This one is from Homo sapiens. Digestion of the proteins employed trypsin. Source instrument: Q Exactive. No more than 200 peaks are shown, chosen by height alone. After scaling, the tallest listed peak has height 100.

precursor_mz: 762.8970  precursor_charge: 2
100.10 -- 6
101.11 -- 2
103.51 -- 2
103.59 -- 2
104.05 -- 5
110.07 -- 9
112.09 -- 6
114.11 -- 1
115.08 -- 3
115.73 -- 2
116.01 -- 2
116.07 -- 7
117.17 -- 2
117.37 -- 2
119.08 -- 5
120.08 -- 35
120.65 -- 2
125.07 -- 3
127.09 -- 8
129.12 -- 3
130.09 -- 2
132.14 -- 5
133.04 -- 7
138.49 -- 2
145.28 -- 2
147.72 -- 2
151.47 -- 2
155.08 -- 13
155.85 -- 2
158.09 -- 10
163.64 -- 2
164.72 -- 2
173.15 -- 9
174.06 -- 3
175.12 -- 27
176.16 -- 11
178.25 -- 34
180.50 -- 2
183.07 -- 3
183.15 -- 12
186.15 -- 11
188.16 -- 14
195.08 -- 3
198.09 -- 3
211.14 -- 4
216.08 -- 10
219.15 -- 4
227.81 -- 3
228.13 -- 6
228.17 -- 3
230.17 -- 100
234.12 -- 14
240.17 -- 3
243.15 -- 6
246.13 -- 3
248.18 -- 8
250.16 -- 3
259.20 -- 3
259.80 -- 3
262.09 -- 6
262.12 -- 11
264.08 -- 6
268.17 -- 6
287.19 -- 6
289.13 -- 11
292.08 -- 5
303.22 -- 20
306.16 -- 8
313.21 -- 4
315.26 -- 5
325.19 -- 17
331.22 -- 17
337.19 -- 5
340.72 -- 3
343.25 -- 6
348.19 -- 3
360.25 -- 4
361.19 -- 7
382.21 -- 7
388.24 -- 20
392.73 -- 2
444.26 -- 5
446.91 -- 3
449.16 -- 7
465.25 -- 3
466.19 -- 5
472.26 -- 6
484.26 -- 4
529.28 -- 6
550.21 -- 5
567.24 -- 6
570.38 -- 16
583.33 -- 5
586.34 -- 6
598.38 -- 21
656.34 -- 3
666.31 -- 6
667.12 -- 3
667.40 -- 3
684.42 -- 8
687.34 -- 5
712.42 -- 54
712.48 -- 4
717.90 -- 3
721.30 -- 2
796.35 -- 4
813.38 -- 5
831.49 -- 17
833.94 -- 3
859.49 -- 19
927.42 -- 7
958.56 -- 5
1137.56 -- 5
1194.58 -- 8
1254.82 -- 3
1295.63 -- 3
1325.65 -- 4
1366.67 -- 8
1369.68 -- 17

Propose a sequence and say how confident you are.
[TMT6plex]-TGPLNFVTC[Carbamidomethyl]MR
Est. probability: 0.99

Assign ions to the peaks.
104.05,imm(M)
112.09,imm(R-NH3)
120.08,imm(F)
133.04,imm(C(cam))
158.09,y1-NH3
175.12,y1
230.17,whole tag
268.17,internal-GPL
289.13,y2-NH3
303.22,a1
306.16,y2
325.19,internal-PLN
331.22,b1
348.19,internal-FVT
360.25,a2
361.19,internal-NFV
382.21,internal-GPLN
388.24,b2
449.16,y3-NH3
466.19,y3
472.26,internal-PLNF
550.21,y4-NH3
567.24,y4
570.38,a4
598.38,b4
666.31,y5
684.42,a5
712.42,b5
796.35,y6-NH3
813.38,y6
831.49,a6
859.49,b6
927.42,y7
958.56,b7
1137.56,y9
1194.58,y10

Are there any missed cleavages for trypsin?
No.

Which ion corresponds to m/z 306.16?
The peak at m/z 306.16 is the ion y2, which here means the last 2 residues (MR), charge 1+.

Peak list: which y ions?
y1, y2, y3, y4, y5, y6, y7, y9 and y10.